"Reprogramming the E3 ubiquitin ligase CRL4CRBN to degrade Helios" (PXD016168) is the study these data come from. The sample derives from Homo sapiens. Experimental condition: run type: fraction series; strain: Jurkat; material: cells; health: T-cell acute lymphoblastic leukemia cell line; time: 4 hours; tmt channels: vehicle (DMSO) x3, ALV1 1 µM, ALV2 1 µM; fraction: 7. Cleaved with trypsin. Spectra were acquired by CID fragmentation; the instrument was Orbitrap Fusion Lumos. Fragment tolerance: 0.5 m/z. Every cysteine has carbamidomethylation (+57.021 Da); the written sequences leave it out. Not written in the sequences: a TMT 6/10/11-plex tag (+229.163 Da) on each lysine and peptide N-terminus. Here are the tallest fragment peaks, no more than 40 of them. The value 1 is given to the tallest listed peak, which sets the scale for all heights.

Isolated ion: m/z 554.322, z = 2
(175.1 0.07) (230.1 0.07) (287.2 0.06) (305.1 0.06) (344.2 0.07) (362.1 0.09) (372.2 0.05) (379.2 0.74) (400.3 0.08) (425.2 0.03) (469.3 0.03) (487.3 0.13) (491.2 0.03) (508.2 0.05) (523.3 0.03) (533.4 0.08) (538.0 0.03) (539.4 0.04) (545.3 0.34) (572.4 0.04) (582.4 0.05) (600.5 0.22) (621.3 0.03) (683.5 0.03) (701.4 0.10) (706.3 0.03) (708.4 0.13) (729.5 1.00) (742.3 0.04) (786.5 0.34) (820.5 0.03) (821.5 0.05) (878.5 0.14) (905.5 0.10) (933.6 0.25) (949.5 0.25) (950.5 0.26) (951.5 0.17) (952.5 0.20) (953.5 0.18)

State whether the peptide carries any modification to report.
Nope.

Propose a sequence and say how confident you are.
GLSIEGFR
Match confidence: 0.99

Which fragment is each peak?
175.1 y1, 287.2 b1, 305.1 y2-NH3, 362.1 y3-NH3, 372.2 a2, 379.2 y3, 400.3 b2, 469.3 b3-H2O, 487.3 b3, 491.2 y4-NH3, 508.2 y4, 545.3 parent-H2O^2, 572.4 a4, 582.4 b4-H2O, 600.5 b4, 621.3 y5, 701.4 a5, 708.4 y6, 729.5 b5, 786.5 b6, 821.5 y7, 905.5 a7, 933.6 b7